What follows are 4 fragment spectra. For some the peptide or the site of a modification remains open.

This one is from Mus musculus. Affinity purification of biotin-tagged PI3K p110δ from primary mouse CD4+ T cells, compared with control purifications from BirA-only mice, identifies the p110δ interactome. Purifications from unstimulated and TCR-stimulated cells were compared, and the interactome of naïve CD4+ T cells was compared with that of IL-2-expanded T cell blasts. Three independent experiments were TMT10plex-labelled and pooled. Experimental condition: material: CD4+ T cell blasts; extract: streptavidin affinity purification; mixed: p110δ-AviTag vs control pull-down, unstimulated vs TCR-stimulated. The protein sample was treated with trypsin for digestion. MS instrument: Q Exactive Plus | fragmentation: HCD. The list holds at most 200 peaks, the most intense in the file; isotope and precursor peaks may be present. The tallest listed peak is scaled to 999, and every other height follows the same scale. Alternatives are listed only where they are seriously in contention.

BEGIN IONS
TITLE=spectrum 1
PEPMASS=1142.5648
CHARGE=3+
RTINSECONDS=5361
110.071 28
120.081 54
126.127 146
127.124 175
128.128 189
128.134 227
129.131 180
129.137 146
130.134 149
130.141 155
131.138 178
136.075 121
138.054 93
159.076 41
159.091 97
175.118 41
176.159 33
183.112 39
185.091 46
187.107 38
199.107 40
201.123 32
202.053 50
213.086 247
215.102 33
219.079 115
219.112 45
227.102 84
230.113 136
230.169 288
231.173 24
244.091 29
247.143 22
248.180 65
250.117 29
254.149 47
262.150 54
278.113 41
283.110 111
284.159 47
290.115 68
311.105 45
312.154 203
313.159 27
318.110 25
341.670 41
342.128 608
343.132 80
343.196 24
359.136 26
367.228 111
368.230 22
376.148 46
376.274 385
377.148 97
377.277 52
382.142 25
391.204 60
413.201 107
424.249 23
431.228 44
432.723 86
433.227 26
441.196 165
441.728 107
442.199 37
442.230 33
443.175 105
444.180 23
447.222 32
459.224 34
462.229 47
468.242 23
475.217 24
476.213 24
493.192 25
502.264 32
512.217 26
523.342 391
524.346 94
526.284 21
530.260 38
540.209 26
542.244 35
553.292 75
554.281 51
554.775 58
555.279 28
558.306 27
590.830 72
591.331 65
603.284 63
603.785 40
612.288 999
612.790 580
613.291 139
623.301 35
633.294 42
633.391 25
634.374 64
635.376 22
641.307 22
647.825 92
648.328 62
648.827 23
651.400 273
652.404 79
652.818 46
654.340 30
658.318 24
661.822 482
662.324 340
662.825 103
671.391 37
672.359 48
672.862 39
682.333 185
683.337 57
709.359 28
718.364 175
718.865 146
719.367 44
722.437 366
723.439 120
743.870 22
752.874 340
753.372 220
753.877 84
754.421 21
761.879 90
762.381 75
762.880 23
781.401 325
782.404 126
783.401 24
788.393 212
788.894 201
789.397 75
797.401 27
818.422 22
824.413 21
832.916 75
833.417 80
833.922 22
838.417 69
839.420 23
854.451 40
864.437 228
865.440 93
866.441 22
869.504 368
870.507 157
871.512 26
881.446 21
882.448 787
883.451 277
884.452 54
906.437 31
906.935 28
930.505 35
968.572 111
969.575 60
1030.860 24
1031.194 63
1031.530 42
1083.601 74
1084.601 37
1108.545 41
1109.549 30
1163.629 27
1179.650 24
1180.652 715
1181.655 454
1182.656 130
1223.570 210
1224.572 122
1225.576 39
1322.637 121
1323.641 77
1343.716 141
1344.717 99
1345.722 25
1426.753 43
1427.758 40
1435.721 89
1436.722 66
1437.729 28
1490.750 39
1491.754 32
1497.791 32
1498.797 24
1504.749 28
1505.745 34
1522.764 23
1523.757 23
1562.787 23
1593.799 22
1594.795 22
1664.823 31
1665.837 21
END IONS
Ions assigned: 376.274 y1 +K[TMT6plex] | 523.342 y2 +F | 651.400 y3 +Q | 722.437 y4 +A | 869.504 y5 +F | 968.572 y6 +V | 1083.601 y7 +D | 1180.652 y8 +P | 590.830 y8²⁺ | 1343.716 y9 +Y | 672.359 y9²⁺ | 1490.750 y10 +M[Oxidation] | 781.401 y11²⁺ +A | 824.413 b5 | 633.391 y3-H2O | 634.374 y3-NH3 | 1163.629 y8-NH3 | 1426.753 y10-CH4SO | 1497.791 y11-CH4SO | 230.113 internal-SAA | 290.115 internal-AAM[Oxidation] | 312.154 internal-PDV | 342.128 internal-PED | 343.196 internal-LSAA | 376.148 internal-YPD | 377.148 internal-SAAM[Oxidation] | 382.142 internal-AM[Oxidation]Y | 441.196 internal-PEDV | 443.175 internal-TPED | 459.224 internal-PDVF | 475.217 internal-YPDV | 530.260 internal-PDVFA | 554.281 internal-PEDVL | 658.318 internal-PDVFAQ | 110.071 imm(H) | 120.081 imm(F) | 136.075 imm(Y) | 230.169 whole tag | 126.127 reporter ion | 127.124 reporter ion | 128.128 reporter ion | 128.134 reporter ion | 129.131 reporter ion | 129.137 reporter ion | 130.134 reporter ion | 130.141 reporter ion | 131.138 reporter ion | 231.173 whole tag 13C | 313.159 internal-PDV 13C | 343.132 internal-PED 13C | 377.277 y1 13C | 442.199 internal-PEDV 13C | 444.180 internal-TPED 13C | 524.346 y2 13C | 555.279 internal-PEDVL 13C | 591.331 y8²⁺ 13C | 635.376 y3-NH3 13C | 652.404 y3 13C | 672.862 y9²⁺ 13C | 723.439 y4 13C | 870.507 y5 13C | 871.512 y5 13C2 | 969.575 y6 13C | 1084.601 y7 13C | 1181.655 y8 13C | 1182.656 y8 13C2 | 1344.717 y9 13C | 1345.722 y9 13C2 | 1427.758 y10-CH4SO 13C | 1491.754 y10 13C | 1498.797 y11-CH4SO 13C
First choice: [TMT6plex]-DRHGEEVTPEDVLSAAM[Oxidation]YPDVFAQFK[TMT6plex]
Assignment confidence: strong

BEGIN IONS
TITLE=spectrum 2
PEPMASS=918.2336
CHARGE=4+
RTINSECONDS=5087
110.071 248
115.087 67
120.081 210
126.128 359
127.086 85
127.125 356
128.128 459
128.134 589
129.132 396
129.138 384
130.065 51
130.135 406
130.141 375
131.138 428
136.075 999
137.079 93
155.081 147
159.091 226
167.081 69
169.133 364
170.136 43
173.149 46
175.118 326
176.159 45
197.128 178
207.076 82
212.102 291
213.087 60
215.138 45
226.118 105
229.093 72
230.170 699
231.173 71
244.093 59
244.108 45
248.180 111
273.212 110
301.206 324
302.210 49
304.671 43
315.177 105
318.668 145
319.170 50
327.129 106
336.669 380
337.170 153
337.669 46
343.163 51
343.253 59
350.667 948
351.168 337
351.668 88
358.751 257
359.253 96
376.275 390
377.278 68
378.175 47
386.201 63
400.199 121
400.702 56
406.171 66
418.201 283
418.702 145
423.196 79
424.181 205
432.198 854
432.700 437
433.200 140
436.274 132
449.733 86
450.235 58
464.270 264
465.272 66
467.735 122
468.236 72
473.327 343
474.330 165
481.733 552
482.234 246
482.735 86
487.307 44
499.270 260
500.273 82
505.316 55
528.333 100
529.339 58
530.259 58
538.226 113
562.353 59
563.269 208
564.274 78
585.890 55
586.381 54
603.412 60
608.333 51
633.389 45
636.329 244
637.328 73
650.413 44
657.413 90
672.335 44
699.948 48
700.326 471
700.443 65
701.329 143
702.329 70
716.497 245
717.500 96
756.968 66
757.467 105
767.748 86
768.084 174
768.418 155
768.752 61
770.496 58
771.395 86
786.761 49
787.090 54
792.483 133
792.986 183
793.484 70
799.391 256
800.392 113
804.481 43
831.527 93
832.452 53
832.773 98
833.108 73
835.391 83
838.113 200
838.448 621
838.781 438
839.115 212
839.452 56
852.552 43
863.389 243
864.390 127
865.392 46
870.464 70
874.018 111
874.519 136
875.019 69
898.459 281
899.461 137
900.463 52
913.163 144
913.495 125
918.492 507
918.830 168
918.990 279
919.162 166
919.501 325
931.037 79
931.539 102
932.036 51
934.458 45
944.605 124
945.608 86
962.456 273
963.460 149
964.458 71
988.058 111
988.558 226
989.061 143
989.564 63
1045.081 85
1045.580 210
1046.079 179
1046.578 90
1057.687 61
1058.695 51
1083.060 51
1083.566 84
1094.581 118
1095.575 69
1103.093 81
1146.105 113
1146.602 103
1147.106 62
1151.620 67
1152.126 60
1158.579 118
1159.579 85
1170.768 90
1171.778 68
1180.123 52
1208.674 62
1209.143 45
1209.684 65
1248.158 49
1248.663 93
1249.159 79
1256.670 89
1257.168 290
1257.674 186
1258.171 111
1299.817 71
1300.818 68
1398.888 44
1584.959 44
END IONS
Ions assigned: 175.118 y1 +R | 603.412 y3 +AK[TMT6plex] | 716.497 y4 +I | 358.751 y4²⁺ | 831.527 y5 +D | 944.605 y6 +L | 1057.687 y7 +I | 1170.768 y8 +L | 585.890 y8²⁺ | 1299.817 y9 +E | 650.413 y9²⁺ | 1398.888 y10 +V | 699.948 y10²⁺ | 756.968 y11²⁺ +N | 792.483 y12²⁺ +A | 874.018 y13²⁺ +Y | 931.037 y14²⁺ +N | 988.058 y15²⁺ +N | 1045.081 y16²⁺ +N | 563.269 b3 +[TMT6plex]-M[Oxidation]AD | 700.326 b4 +H | 350.667 b4²⁺ | 863.389 b5 +Y | 432.198 b5²⁺ | 962.456 b6 +V | 481.733 b6²⁺ | 530.259 b7²⁺ +P | 1158.579 b8 +V | 586.381 y3-NH3 | 499.270 b3-CH4SO | 636.329 b4-CH4SO | 799.391 b5-CH4SO | 423.196 b5-H2O²⁺ | 898.459 b6-CH4SO | 1094.581 b8-CH4SO | 672.335 a4 | 835.391 a5 | 934.458 a6 | 212.102 internal-PGG | 343.163 internal-NVE | 400.199 internal-HYV | 657.413 internal-DIAK[TMT6plex] | 110.071 imm(H) | 136.075 imm(Y) | 230.170 whole tag | 126.128 reporter ion | 127.125 reporter ion | 128.128 reporter ion | 128.134 reporter ion | 129.132 reporter ion | 129.138 reporter ion | 130.135 reporter ion | 130.141 reporter ion | 131.138 reporter ion | 137.079 imm(Y) 13C | 231.173 whole tag 13C | 351.168 b4²⁺ 13C | 351.668 b4²⁺ 13C2 | 359.253 y4²⁺ 13C | 432.700 b5²⁺ 13C | 433.200 b5²⁺ 13C2 | 482.234 b6²⁺ 13C | 482.735 b6²⁺ 13C2 | 500.273 b3-CH4SO 13C | 564.274 b3 13C | 637.328 b4-CH4SO 13C | 701.329 b4 13C | 702.329 b4 13C2 | 717.500 y4 13C | 757.467 y11²⁺ 13C | 792.986 y12²⁺ 13C | 793.484 y12²⁺ 13C2 | 800.392 b5-CH4SO 13C | 864.390 b5 13C | 865.392 b5 13C2 | 874.519 y13²⁺ 13C | 875.019 y13²⁺ 13C2 | 899.461 b6-CH4SO 13C | 900.463 b6-CH4SO 13C2 | 931.539 y14²⁺ 13C | 932.036 y14²⁺ 13C2 | 945.608 y6 13C | 963.460 b6 13C | 964.458 b6 13C2 | 988.558 y15²⁺ 13C | 989.061 y15²⁺ 13C2 | 989.564 y15²⁺ 13C3 | 1045.580 y16²⁺ 13C | 1046.079 y16²⁺ 13C2 | 1046.578 y16²⁺ 13C3 | 1058.695 y7 13C | 1095.575 b8-CH4SO 13C | 1159.579 b8 13C | 1171.778 y8 13C | 1300.818 y9 13C
First choice: [TMT6plex]-M[Oxidation]ADHYVPVPGGPNNNNYANVELILDIAK[TMT6plex]R selected as M+1
Assignment confidence: weak
Alternative assignments: [TMT6plex]-M[Oxidation]ADHYVPVPGGPN[Deamidated]NNNYANVELILDIAK[TMT6plex]R (very weak); [TMT6plex]-M[Oxidation]ADHYVPVPGGPNN[Deamidated]NNYANVELILDIAK[TMT6plex]R (very weak); [TMT6plex]-M[Oxidation]ADHYVPVPGGPNNN[Deamidated]NYANVELILDIAK[TMT6plex]R (very weak)

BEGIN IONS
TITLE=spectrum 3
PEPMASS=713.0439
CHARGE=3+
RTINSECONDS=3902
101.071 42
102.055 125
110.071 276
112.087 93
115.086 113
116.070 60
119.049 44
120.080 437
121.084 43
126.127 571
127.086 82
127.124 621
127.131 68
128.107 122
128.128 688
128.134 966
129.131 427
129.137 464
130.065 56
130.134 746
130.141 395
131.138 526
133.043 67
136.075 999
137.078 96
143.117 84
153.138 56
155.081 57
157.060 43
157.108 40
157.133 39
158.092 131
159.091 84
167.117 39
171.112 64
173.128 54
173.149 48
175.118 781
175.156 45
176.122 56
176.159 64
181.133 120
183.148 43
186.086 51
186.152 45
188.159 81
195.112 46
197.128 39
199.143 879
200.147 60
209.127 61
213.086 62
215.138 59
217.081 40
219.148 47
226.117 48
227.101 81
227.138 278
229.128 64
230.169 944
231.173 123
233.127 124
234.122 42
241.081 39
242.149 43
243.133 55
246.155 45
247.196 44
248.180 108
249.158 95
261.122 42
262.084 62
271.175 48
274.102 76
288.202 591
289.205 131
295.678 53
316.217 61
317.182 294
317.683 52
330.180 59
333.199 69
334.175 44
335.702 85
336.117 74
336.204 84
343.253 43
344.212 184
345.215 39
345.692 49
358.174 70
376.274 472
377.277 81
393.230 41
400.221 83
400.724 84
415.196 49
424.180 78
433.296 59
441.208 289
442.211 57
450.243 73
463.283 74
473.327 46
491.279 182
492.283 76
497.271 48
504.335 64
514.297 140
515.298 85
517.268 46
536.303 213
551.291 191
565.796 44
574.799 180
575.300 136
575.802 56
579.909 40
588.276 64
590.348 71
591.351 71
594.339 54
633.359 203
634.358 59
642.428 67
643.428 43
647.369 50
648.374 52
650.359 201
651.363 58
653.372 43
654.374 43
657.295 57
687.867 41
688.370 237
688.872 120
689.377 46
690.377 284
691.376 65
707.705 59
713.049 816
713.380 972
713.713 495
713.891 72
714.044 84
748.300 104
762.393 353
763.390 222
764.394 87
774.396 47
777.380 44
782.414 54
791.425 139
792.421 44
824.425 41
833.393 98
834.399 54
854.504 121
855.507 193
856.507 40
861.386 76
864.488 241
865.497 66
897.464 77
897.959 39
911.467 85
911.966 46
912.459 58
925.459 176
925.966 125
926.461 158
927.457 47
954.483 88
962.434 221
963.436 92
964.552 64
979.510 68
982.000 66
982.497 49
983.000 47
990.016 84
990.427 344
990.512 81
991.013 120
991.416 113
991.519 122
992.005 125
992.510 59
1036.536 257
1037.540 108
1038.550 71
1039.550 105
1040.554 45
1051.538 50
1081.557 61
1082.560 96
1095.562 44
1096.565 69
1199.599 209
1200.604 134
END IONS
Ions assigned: 175.118 y1 +R | 288.202 y2 +L | 209.127 y3²⁺ +E | 514.297 y4 +P | 335.702 y5²⁺ +R | 400.221 y6²⁺ +E | 687.867 y11²⁺ | 344.212 b1 +[TMT6plex]-N | 491.279 b2 +F | 590.348 b3 +V | 647.369 b4 +G | 762.393 b5 +D | 925.459 b6 +Y | 1095.562 b8 +LG | 157.108 y1-H2O | 158.092 y1-NH3 | 271.175 y2-NH3 | 497.271 y4-NH3 | 653.372 y5-NH3 | 782.414 y6-NH3 | 1081.557 y9-NH3 | 316.217 a1 | 463.283 a2 | 897.464 a6 | 334.175 internal-YLG | 336.117 internal-GDY | 102.055 imm(E) | 112.087 imm(R-NH3) | 120.080 imm(F) | 136.075 imm(Y) | 230.169 whole tag | 126.127 reporter ion | 127.124 reporter ion | 127.131 reporter ion | 128.128 reporter ion | 128.134 reporter ion | 129.131 reporter ion | 129.137 reporter ion | 130.134 reporter ion | 130.141 reporter ion | 131.138 reporter ion | 121.084 imm(F) 13C | 137.078 imm(Y) 13C | 176.122 y1 13C | 231.173 whole tag 13C | 289.205 y2 13C | 336.204 y5²⁺ 13C | 345.215 b1 13C | 400.724 y6²⁺ 13C | 492.283 b2 13C | 515.298 y4 13C | 591.351 b3 13C | 648.374 b4 13C | 654.374 y5-NH3 13C | 688.370 y11²⁺ 13C | 688.872 y11²⁺ 13C2 | 689.377 y11²⁺ 13C3 | 763.390 b5 13C | 764.394 b5 13C2 | 926.461 b6 13C | 927.457 b6 13C2 | 1082.560 y9-NH3 13C | 1096.565 b8 13C
First choice: [TMT6plex]-NFVGDYLGLEERPELR selected as M+1
Assignment confidence: strong

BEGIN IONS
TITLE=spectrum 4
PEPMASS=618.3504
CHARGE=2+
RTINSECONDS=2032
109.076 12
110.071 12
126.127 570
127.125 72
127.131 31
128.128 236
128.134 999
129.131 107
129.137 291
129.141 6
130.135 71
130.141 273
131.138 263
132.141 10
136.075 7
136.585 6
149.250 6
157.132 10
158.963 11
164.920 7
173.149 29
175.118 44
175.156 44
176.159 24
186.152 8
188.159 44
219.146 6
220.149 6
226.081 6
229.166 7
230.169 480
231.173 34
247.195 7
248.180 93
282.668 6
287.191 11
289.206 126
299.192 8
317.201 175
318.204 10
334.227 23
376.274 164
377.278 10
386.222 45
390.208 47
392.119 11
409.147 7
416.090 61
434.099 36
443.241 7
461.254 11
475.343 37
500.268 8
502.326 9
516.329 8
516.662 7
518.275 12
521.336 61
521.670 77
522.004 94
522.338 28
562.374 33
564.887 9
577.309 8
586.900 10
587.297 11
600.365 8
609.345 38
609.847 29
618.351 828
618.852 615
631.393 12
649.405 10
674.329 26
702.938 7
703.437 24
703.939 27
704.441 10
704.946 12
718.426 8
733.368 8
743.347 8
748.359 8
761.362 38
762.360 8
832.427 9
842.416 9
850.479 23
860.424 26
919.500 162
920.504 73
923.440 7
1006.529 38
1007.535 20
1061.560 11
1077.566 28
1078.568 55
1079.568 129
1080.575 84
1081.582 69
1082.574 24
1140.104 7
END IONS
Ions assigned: 376.274 y1 +K[TMT6plex] | 475.343 y2 +V | 562.374 y3 +S | 649.405 y4 +S | 718.426 y5 +S[Dehydrated] | 919.500 y8 +SGG | 317.201 b1 +[TMT6plex]-S | 461.254 b3 +SG | 518.275 b4 +G | 587.297 b5 +S[Dehydrated] | 674.329 b6 +S | 761.362 b7 +S | 860.424 b8 +V | 631.393 y4-H2O | 386.222 b2-H2O | 443.241 b3-H2O | 500.268 b4-H2O | 743.347 b7-H2O | 842.416 b8-H2O | 289.206 a1 | 733.368 a7 | 832.427 a8 | 609.345 precursor-H2O²⁺ | 618.351 precursor²⁺ | 230.169 whole tag | 126.127 reporter ion | 127.125 reporter ion | 127.131 reporter ion | 128.128 reporter ion | 128.134 reporter ion | 129.131 reporter ion | 129.137 reporter ion | 129.141 reporter ion | 130.135 reporter ion | 130.141 reporter ion | 131.138 reporter ion | 132.141 reporter ion 13C | 231.173 whole tag 13C | 318.204 b1 13C | 377.278 y1 13C | 609.847 precursor-H2O²⁺ 13C | 618.852 precursor²⁺ 13C | 762.360 b7 13C | 920.504 y8 13C
First choice: [TMT6plex]-SSGGS[Dehydrated]SSVK[TMT6plex]
Assignment confidence: weak
Alternative assignments: [TMT6plex]-SS[Dehydrated]GGSSSVK[TMT6plex] (very weak); [TMT6plex]-SSGGSS[Dehydrated]SVK[TMT6plex] (very weak)
Too few site-determining ions to place the modification firmly.